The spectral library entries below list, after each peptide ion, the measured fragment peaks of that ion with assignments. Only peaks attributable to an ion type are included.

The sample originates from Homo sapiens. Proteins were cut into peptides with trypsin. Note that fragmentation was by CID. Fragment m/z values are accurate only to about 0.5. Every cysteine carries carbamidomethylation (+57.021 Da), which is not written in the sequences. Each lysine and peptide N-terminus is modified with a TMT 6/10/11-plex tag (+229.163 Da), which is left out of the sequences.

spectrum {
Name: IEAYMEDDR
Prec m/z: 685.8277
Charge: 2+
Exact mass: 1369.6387
#m/z;Intensity;label
290.16;50;y2
472.23;9;b2
543.31;9;b3
677.27;58;precursor-H2O++
706.37;10;b4
837.43;8;b5
899.20;8;y7
966.37;11;b6
1028.30;9;y8
1081.77;100;b7
1196.62;22;b8
1197.65;8;b8 isotope
}
Confidence: very strong